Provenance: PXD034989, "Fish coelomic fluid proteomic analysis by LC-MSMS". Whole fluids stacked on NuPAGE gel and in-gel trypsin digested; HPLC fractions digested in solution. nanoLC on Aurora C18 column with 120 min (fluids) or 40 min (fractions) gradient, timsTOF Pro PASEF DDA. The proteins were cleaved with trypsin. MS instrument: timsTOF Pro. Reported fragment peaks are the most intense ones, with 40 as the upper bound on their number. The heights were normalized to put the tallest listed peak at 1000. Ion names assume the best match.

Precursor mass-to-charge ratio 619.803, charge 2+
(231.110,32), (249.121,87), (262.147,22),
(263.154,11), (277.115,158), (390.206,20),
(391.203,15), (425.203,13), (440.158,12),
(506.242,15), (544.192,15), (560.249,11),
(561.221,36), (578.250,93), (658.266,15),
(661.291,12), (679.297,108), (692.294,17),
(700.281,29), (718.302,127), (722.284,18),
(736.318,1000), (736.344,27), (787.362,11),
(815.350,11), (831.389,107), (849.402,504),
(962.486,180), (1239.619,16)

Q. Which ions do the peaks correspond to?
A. y2 +SR = 262.15, y5 +NSD = 578.25, y6 +T = 679.30, y7 +G = 736.32, y8 +I = 849.40, y8^2 = 425.20, y9 +L = 962.49, b2 +EF = 277.12, y5-NH3 = 561.22, y6-H2O = 661.29, y7-H2O = 718.30, y8-H2O = 831.39, a2 = 249.12

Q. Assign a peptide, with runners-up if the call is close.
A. EFLIGTNSDSR (prob. 0.99)

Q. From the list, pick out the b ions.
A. b2.

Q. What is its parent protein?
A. glycerophosphocholine cholinephosphodiesterase (enpp6, A0A6P6N4T0, Carassius auratus), residues 100 to 110.